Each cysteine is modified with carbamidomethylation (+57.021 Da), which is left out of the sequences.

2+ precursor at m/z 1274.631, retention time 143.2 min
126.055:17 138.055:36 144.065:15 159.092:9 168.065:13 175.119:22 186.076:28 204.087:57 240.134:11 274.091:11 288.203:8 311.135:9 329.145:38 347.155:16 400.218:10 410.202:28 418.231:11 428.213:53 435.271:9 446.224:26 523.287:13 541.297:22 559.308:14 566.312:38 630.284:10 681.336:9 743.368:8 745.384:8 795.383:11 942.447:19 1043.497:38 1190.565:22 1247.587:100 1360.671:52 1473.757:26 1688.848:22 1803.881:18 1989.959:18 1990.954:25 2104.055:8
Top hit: STGTVIWDSQLLGFTFNDMFIR
How sure: 99%
Mods: none
Calculated mass: 2547.2468 Da
Backbone bonds with an ion: 17 of 21
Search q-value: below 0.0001
Protein match: Sucrase-isomaltase, intestinal (Mgam, A0A571BF69)
Location: 1969-1990
Organism: Mus musculus
Assigned peaks: 159.092 = W immonium, 175.119 = y1, 288.203 = y2, 329.145 = b4-H2O, 347.155 = b4, 418.231 = a5, 428.213 = b5-H2O, 435.271 = y3, 446.224 = b5, 541.297 = b6-H2O, 559.308 = b6, 566.312 = y4, 681.336 = y5, 745.384 = b7, 795.383 = y6, 942.447 = y7, 1043.497 = y8, 1190.565 = y9, 1247.587 = y10, 1360.671 = y11, 1473.757 = y12, 1688.848 = y14, 1803.881 = y15, 1989.959 = y16, 1990.954 = y16 13C

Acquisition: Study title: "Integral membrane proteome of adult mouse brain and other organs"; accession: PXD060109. The analysed material came from Mus musculus. Conditions of this sample: genotype: wild type; material: intestine; extract: integral membrane fraction (carbonate-extracted); time: adult. enzyme=trypsin.